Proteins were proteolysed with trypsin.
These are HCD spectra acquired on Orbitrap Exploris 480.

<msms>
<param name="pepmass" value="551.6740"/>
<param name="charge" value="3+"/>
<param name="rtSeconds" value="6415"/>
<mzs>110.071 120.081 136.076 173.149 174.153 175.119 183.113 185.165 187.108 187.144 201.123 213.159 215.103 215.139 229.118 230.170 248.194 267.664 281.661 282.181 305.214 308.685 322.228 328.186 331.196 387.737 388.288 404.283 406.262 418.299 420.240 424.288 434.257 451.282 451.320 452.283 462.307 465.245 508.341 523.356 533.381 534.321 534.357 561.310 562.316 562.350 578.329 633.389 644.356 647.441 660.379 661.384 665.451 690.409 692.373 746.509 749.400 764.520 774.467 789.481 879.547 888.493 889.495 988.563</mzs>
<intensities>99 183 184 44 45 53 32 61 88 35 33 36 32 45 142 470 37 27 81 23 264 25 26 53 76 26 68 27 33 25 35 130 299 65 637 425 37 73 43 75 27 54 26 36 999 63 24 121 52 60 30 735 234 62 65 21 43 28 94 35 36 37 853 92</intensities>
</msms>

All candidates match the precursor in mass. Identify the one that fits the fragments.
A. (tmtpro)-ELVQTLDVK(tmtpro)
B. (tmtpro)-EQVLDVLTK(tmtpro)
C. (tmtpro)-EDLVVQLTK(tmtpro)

Candidate B: (tmtpro)-EQVLDVLTK(tmtpro).

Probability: 0.99
Assigned peaks:
internal-VL-CO 185.165
internal-DV-CO 187.108
internal-LT-CO 187.144
internal-LD-CO 201.123
internal-VL 213.159
internal-DV 215.103
internal-LT 215.139
internal-LD 229.118
tag ion 305.214
internal-VLD 328.186
a1 406.262
b1 434.257
y1 451.320
a2 534.321
y2-H2O 534.357
b2 562.316
a3 633.389
b3-NH3 644.356
y3-H2O 647.441
b3 661.384
y3 665.451
y4-H2O 746.509
y4 764.520
b4 774.467
y5 879.547
b5 889.495
b6 988.563